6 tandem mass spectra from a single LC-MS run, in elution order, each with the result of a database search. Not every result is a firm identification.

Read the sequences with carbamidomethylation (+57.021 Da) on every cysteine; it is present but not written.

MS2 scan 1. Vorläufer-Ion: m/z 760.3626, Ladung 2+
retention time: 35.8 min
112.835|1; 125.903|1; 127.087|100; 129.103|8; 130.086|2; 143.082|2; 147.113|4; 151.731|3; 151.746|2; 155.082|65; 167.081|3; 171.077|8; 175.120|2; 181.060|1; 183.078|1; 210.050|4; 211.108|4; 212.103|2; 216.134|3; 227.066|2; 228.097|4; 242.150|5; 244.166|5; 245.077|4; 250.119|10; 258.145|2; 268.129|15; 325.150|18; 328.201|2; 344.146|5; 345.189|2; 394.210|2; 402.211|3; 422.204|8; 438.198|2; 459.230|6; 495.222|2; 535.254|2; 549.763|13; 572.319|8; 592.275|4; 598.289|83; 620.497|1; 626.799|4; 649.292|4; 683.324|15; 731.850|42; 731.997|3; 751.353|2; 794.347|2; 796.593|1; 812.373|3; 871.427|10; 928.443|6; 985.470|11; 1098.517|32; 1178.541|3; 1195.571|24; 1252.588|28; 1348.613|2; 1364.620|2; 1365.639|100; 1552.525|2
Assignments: 175.12 [y1]; 345.19 [y3]; 402.21 [y4]; 459.23 [y5]; 572.32 [y6]; 871.43 [y9]; 928.44 [y10]; 985.47 [y11]; 1098.52 [y12]; 549.76 [y12²⁺]; 1195.57 [y13]; 598.29 [y13²⁺]; 1252.59 [y14]; 626.80 [y14²⁺]; 1365.64 [y15]; 683.32 [y15²⁺]; 731.85 [y16²⁺]; 155.08 [b2]; 268.13 [b3]; 325.15 [b4]; 422.20 [b5]; 535.25 [b6]; 592.28 [b7]; 649.29 [b8]; 1178.54 [y13-NH3]; 1348.61 [y15-NH3]; 250.12 [b3-H2O]; 127.09 [a2]; 394.21 [a5]; 751.35 [p-H2O²⁺]; 143.08 [int. P[+15.9949]G-CO]; 171.08 [int. P[+15.9949]G]; 211.11 [int. PP[+15.9949]]; 228.10 [int. P[+15.9949]GG]; 438.20 [int. P[+15.9949]GPP[+15.9949]G]; 495.22 [int. P[+15.9949]GPP[+15.9949]GG]
Candidate sequences:
1. GPP[+15.9949]GPP[+15.9949]GGP[+15.9949]GELGGP[+15.9949]GR 75%
Measured neutral mass: 1518.711 Da

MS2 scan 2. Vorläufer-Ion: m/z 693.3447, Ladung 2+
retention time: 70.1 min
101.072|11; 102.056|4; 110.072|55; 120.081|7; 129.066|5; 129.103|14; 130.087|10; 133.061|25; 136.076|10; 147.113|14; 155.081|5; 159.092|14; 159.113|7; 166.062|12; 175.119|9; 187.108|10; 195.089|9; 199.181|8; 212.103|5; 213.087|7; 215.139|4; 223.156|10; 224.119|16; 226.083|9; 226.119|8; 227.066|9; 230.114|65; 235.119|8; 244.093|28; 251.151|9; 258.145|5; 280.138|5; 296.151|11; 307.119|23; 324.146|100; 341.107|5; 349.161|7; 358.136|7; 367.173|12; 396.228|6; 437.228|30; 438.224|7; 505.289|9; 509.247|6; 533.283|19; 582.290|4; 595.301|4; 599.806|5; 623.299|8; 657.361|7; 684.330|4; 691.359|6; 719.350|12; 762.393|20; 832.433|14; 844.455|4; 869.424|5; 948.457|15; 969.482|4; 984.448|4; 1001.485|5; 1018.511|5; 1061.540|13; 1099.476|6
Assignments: 175.12 [y1]; 719.35 [y5]; 832.43 [y6]; 1018.51 [y8]; 230.11 [b3]; 367.17 [b4]; 1001.49 [y8-NH3]; 212.10 [b3-H2O]; 349.16 [b4-H2O]; 684.33 [p-NH3²⁺]; 280.14 [int. AAH]; 110.07 [immonium H]; 120.08 [immonium F]; 136.08 [immonium Y]
Candidate sequences:
1. SAAHADISFYFR isolated at M+1 45%
Measured neutral mass: 1384.675 Da (M+1 peak)

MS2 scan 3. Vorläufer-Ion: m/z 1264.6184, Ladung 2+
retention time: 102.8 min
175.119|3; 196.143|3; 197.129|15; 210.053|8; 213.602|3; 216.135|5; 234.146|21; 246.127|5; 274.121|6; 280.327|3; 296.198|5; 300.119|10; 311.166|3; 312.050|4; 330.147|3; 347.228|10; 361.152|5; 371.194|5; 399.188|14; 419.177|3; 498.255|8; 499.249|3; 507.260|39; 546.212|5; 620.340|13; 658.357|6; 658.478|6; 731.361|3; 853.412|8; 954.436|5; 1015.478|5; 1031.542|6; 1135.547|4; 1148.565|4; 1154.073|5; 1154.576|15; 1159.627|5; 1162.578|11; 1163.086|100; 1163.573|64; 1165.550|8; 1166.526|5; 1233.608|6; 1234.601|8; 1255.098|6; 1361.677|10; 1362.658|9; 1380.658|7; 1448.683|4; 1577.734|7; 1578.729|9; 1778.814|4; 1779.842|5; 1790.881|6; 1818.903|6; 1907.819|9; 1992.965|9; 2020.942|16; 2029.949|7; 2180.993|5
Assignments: 234.15 [y2]; 347.23 [y3]; 507.26 [y4]; 620.34 [y5]; 1166.53 [y10]; 1779.84 [y15]; 2029.95 [y17]; 1015.48 [y17²⁺]; 1163.09 [y20²⁺]; 300.12 [b3]; 399.19 [b4]; 498.26 [b5]; 1233.61 [b11]; 1361.68 [b12]; 1448.68 [b13]; 1577.73 [b14]; 1778.81 [b16]; 954.44 [b17²⁺]; 2020.94 [b18]; 2180.99 [b19]; 216.14 [y2-H2O]; 1154.07 [y20-H2O²⁺]; 1154.58 [y20-NH3²⁺]; 371.19 [a4]; 1255.10 [p-H2O²⁺]; 197.13 [int. PV]; 246.13 [int. IC-CO]; 274.12 [int. IC]; 296.20 [int. PVV]; 361.15 [int. CLS]; 1234.60 [b11 13C]; 1578.73 [b14 13C]
Candidate sequences:
1. SDPVVSYRETVQSESNQ[+0.9840]ICLSK isolated at M+1 65%
2. SDPVVSYRETVQ[+0.9840]SESNQICLSK isolated at M+1 15%
3. SDPVVSYRETVQSESN[+0.9840]QICLSK isolated at M+1 5%
Measured neutral mass: 2527.222 Da (M+1 peak)

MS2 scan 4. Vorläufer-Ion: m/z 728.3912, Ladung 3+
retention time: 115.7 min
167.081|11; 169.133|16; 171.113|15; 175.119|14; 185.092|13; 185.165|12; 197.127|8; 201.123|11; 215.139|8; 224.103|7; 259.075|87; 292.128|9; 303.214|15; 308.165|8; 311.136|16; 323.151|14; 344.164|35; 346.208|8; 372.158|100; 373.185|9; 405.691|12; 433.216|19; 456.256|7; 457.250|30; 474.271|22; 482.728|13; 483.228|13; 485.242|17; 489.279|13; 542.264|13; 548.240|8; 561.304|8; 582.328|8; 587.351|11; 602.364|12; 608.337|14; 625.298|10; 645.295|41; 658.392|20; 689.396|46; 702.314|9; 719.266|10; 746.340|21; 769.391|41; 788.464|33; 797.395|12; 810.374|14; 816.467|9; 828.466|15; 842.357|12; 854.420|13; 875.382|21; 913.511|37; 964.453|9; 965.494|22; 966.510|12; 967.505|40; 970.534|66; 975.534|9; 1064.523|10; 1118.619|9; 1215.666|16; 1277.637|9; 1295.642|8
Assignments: 303.21 [y2]; 489.28 [y4]; 602.36 [y5]; 689.40 [y6]; 788.46 [y7]; 1118.62 [y11]; 1215.67 [y12]; 608.34 [y12²⁺]; 171.11 [b2]; 797.40 [b7]; 854.42 [b8]; 967.51 [b9]; 1295.64 [b13]; 1277.64 [b13-H2O]; 456.26 [int. LADR]
Candidate sequences:
1. AVDQVFHGIPSGSVVSLADRK isolated at M+1 90%
Intensity explained: 22%; Measured neutral mass: 2182.152 Da (M+1 peak)

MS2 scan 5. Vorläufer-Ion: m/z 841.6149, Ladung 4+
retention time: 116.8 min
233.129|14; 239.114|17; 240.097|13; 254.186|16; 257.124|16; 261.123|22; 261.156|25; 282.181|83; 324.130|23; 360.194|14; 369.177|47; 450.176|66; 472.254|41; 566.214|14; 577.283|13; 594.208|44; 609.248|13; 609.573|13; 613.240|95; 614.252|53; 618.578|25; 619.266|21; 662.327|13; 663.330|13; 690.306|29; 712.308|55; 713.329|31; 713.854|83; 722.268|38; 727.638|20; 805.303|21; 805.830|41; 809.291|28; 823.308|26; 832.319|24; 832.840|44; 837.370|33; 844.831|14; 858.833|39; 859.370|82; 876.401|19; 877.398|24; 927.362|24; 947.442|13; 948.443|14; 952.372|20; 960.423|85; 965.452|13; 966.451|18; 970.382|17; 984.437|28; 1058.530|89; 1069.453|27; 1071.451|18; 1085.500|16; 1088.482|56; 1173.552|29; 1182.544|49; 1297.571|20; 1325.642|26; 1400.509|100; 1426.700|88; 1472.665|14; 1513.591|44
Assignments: 261.16 [y2]; 619.27 [y5]; 690.31 [y6]; 837.37 [y7]; 984.44 [y8]; 1085.50 [y9]; 1182.54 [y10]; 1297.57 [y11]; 324.13 [b3]; 809.29 [b14²⁺]; 858.83 [b15²⁺]; 927.36 [b16²⁺]; 618.58 [b16³⁺]; 727.64 [b19³⁺]; 970.38 [b9-H2O]
Candidate sequences:
1. GHENM[+15.9949]QSSTDFHDDVHLVDPTFFANEDNK isolated at M+1 85%
Intensity explained: 18%; Measured neutral mass: 3362.430 Da (M+1 peak)

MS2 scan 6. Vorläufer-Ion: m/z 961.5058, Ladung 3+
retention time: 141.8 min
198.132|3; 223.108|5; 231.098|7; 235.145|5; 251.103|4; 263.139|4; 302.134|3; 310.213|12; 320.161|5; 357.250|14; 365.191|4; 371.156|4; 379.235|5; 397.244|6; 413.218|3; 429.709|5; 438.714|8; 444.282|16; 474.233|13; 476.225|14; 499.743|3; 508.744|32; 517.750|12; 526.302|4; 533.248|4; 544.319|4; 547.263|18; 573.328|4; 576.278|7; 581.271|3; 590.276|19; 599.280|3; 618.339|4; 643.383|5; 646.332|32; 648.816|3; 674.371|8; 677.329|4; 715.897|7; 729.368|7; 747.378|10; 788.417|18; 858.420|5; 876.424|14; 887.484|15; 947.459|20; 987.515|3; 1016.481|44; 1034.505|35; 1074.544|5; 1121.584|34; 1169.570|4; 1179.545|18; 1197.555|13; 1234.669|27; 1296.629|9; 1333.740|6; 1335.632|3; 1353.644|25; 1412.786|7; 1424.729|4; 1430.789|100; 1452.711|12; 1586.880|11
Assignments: 357.25 [y3]; 444.28 [y4]; 573.33 [y5]; 674.37 [y6]; 788.42 [y7]; 887.48 [y8]; 1121.58 [y10]; 1234.67 [y11]; 1333.74 [y12]; 1430.79 [y13]; 715.90 [y13²⁺]; 1586.88 [y15]; 476.23 [b4]; 547.26 [b5]; 646.33 [b6]; 747.38 [b7]; 876.42 [b8]; 438.71 [b8²⁺]; 947.46 [b9]; 474.23 [b9²⁺]; 517.75 [b10²⁺]; 1197.56 [b11]; 599.28 [b11²⁺]; 1296.63 [b12]; 648.82 [b12²⁺]; 1353.64 [b13]; 677.33 [b13²⁺]; 1452.71 [b14]; 1412.79 [y13-H2O]; 729.37 [b7-H2O]; 365.19 [b7-H2O²⁺]; 429.71 [b8-H2O²⁺]; 1016.48 [b10-H2O]; 508.74 [b10-H2O²⁺]; 1179.55 [b11-H2O]; 590.28 [b11-H2O²⁺]; 1335.63 [b13-H2O]; 618.34 [a6]; 223.11 [int. SY-CO]; 231.10 [int. TE]; 235.15 [int. YV-CO]; 251.10 [int. SY]; 263.14 [int. YV]; 302.13 [int. TEA]; 310.21 [int. PVI]; 320.16 [int. YVG]; 397.24 [int. PVIS]; 643.38 [int. PVISFV]
Candidate sequences:
1. ID[-18.0106]HQAVTEASYVGVPVISFVNTESPLK 85%
Intensity explained: 87%; Measured neutral mass: 2881.496 Da

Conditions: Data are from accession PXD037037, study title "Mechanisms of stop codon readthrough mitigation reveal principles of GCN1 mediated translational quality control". The study's record names Caenorhabditis elegans and Homo sapiens. Digestion enzyme: trypsin. Spectra were acquired by HCD fragmentation; the instrument was Q Exactive HF.